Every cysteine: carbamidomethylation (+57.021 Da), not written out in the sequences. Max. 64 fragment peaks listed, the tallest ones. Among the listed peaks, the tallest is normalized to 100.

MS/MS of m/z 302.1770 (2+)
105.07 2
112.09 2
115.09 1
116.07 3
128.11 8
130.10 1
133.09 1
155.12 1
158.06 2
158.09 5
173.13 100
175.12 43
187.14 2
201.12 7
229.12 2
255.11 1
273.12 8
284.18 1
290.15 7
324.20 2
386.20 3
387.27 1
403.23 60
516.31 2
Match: SLGAGAK
Estimated confidence: 0.85
Molecular formula: C25H46N8O9 | Theoretical neutral mass: 602.3388 Da | Mass error: +1.1 ppm | Explained intensity: 65% | Bond coverage: 3 of 6 | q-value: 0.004 | Source protein: Nucleophosmin (NPM1, P06748) | Taxon: Homo sapiens | Precursor neutral mass: 602.339 Da | Order not fixed by the main ion series: G3-G5, A6-K7
Fragment annotation: 173.13 = a2, 201.12 = b2, 386.20 = b5, 403.23 = y5, 516.31 = y6

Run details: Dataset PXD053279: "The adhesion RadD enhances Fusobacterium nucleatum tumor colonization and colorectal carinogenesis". The sample was obtained from Homo sapiens. Sample conditions: strain: HCT116 (prey membrane proteins); material: streptavidin pull-down eluate; genotype: wild type F. nucleatum bait; treatment: bait: biotinylated F. nucleatum membrane proteins. The proteins were cleaved with trypsin. Instrument: Q Exactive HF (fragmentation by HCD).